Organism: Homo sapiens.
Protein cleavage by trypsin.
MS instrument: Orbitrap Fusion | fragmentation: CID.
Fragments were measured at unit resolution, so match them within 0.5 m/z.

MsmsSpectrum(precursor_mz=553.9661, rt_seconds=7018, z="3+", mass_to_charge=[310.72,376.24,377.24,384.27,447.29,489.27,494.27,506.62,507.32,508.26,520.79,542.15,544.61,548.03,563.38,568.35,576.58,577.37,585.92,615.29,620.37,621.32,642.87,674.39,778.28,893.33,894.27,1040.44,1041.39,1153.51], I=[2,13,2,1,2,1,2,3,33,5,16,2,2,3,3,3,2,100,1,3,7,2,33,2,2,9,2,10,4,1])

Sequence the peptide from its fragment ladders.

The neutral mass calculated from the precursor m/z 553.9661 and charge 3+ is 1658.876 Da.

y ions: C-terminus first, starting mass water plus a proton (19.018):
y1 376.24: +357.22 = K(+229.16)
y2 507.32: +131.08 = M
y3 620.37: +113.05 = L/I
Subtract the last y ion from the whole peptide (MH+): 1039.51 = a gap (residues unknown)

In the b series, reading runs from the N-terminus and begins at a proton (1.007):
b? 615.29: +614.28 = a gap (residues unknown)
b? 778.28: +162.99 = Y
b? 893.33: +115.05 = D
b? 1040.44: +147.11 = F
b? 1153.51: +113.07 = L/I
Gap between the last b ion and the whole peptide (MH+, less water): 488.36 = a gap that may be K(+229.16) + M (this step gives no order)

Partial sequence: [614.28 Da]YDFLMK(tmt). Any L could be I.

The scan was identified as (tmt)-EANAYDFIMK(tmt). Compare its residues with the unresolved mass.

614.28 = (tmt)-EANA (calculated 614.323)
Whole peptide: calculated 1658.874 Da, measured 1658.876.

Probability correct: 0.99
Peak assignments: 376.24 [y1], 377.24 [y1 13C], 507.32 [y2], 508.26 [y2 13C], 520.79 [b7^2+], 548.03 [prec-18^3+], 568.35 [b8-18^2+], 577.37 [b8^2+], 615.29 [b4], 620.37 [y3], 621.32 [y3 13C], 642.87 [b9^2+], 778.28 [b5], 893.33 [b6], 894.27 [b6 13C], 1040.44 [b7], 1041.39 [b7 13C], 1153.51 [b8]